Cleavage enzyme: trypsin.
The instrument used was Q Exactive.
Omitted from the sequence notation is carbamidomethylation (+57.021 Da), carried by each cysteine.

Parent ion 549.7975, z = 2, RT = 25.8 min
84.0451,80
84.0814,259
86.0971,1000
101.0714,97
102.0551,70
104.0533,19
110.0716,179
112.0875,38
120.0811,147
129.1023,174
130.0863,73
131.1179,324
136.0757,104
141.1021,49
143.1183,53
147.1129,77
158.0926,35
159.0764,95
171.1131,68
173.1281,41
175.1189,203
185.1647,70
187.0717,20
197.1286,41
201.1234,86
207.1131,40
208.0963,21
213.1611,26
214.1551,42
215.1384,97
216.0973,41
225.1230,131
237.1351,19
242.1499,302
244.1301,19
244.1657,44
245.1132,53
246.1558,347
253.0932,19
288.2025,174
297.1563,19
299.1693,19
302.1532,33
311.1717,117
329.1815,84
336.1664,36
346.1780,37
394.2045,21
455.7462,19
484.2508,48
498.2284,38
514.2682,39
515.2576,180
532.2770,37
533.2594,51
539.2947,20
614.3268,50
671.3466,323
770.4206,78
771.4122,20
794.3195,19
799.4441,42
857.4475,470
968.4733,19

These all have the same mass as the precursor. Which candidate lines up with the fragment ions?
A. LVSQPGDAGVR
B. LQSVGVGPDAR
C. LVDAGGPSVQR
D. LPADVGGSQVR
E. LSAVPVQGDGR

B

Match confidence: 99%
Peak assignments:
ion	m/z
Imm-Q-NH3	84.0451
Imm-L/I	86.0971
Imm-Q	101.0714
Imm-R-NH3	112.0875
y1-NH3	158.0926
int DA-CO	159.0764
y1	175.1189
int DA	187.0717
a2	214.1551
int QS	216.0973
b2-NH3	225.1230
b2	242.1499
int SVG	244.1301
y2	246.1558
b3-H2O	311.1717
b3	329.1815
y10-H2O++	484.2508
y5-NH3	498.2284
y5	515.2576
y6	614.3268
y7	671.3466
y8	770.4206
y9	857.4475
y10-NH3	968.4733